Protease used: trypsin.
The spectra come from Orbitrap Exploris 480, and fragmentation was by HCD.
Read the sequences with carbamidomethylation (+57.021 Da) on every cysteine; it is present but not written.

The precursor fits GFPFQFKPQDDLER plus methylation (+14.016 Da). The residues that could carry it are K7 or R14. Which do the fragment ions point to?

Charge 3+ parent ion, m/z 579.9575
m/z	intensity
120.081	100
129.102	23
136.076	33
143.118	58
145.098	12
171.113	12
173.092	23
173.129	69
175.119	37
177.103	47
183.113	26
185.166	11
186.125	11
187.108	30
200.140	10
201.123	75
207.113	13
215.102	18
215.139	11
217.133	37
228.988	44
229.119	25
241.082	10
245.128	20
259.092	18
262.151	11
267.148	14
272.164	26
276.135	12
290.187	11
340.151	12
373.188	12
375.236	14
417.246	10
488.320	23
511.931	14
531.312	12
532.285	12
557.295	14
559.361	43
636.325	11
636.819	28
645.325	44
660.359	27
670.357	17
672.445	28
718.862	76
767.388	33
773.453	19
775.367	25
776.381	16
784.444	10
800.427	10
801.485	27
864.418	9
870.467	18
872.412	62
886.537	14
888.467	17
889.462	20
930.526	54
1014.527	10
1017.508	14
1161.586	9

The site is K7: GFPFQFK(+14.02)PQDDLER. y1 at 175.119, y3 at 417.246 and y7 at 872.412 can be matched with the modification on K7, but not with it on R14.

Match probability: 90%
Peaks accounted for: 120.081 -> F immonium; 175.119 -> y1; 177.103 -> a2; 373.188 -> internal PFQ; 417.246 -> y3; 511.931 -> y12+++; 636.325 -> y10-H2O++; 636.819 -> y10-NH3++; 645.325 -> y10++; 718.862 -> y11++; 767.388 -> y12++; 775.367 -> y6; 872.412 -> y7; 1014.527 -> y8; 1161.586 -> y9